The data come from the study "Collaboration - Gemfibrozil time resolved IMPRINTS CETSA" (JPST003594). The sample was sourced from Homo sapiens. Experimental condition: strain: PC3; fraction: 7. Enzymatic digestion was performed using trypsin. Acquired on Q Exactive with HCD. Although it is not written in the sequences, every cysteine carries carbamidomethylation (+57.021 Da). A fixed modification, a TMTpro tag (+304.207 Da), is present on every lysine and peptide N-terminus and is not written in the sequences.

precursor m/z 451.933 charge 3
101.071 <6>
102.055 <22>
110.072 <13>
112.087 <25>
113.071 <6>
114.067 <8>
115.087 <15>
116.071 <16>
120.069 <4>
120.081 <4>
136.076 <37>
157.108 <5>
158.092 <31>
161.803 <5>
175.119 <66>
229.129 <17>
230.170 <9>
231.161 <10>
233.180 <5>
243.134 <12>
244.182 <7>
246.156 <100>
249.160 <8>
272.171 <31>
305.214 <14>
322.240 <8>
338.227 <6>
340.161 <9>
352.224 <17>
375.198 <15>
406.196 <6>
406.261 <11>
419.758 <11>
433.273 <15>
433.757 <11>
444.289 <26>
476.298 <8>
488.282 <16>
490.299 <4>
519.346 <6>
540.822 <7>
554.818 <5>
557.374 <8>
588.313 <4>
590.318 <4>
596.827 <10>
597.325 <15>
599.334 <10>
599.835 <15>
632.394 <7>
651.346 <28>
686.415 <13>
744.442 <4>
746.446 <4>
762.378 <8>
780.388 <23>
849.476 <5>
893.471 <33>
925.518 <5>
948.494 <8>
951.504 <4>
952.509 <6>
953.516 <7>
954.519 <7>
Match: RIEYIEAR
Est. probability: 99%
Modified residues: only the fixed ones; Intensity explained: 60%; Cleavages seen: 7 of 7
Identified fragments: 175.119 = y1 +R, 246.156 = y2 +A, 375.198 = y3 +E, 488.282 = y4 +I, 651.346 = y5 +Y, 780.388 = y6 +E, 893.471 = y7 +I, 231.161 = b1(2+) +R, 352.224 = b3(2+) +IE, 433.757 = b4(2+) +Y, 490.299 = b5(2+) +I, 554.818 = b6(2+) +E, 157.108 = y1-H2O, 158.092 = y1-NH3, 229.129 = y2-NH3, 762.378 = y6-H2O, 557.374 = b2-NH3, 686.415 = b3-NH3, 849.476 = b4-NH3, 243.134 = int. IE, 406.196 = int. IEY, 102.055 = imm. E, 112.087 = imm. R-NH3, 136.076 = imm. Y, 305.214 = whole tag